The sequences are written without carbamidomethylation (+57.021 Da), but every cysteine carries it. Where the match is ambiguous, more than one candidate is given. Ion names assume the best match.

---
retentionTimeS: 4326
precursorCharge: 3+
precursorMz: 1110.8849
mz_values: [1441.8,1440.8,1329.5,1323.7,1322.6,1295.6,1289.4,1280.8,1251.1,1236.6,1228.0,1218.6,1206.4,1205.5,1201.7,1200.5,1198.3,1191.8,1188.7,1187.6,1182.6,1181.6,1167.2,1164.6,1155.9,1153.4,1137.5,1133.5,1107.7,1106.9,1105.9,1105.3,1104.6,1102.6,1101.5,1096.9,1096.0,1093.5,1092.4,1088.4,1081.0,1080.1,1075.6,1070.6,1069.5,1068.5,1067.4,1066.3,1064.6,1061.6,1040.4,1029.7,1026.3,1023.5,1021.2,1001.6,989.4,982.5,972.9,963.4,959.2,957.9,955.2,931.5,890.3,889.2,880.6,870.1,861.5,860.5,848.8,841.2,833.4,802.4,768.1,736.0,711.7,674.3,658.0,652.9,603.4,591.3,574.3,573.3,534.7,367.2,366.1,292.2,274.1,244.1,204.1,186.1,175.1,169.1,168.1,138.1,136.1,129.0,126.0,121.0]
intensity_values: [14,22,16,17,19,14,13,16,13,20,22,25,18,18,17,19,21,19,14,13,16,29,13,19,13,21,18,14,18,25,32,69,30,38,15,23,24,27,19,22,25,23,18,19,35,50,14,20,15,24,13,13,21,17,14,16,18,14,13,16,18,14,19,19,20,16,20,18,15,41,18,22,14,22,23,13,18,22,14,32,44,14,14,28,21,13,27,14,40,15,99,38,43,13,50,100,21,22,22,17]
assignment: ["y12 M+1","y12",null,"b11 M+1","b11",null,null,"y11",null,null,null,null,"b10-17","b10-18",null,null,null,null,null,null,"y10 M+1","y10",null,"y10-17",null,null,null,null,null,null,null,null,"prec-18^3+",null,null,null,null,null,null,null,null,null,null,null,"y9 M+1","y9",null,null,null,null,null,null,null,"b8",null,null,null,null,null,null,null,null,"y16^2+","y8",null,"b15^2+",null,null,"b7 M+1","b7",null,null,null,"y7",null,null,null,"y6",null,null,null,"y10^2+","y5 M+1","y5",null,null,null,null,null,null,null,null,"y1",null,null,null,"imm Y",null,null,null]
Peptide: RMPCAEDYLSVVLNQLCVLHEKTPVSDR selected as M+1
Match confidence: possible, 40%
Runners-up: RMPCAEDYLSVVLN(deam)QLCVLHEKTPVSDR - unlikely, 25%; RMPCAEDYLSVVLNQ(deam)LCVLHEKTPVSDR - unlikely, 10%
Measured neutral mass: 3329.633 Da (M+1 peak)

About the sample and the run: The sample was sourced from Homo sapiens. CSF (1 mL) taken before anesthetic administration, centrifuged within one hour, stored at -80 °C; label-free LC-MS/MS on an Orbitrap Fusion Lumos. Sample details: material: cerebrospinal fluid; clinical group: non-pregnant. Protease used: trypsin. Instrument: Orbitrap Fusion Lumos, HCD. Fragment m/z values are accurate only to about 0.5.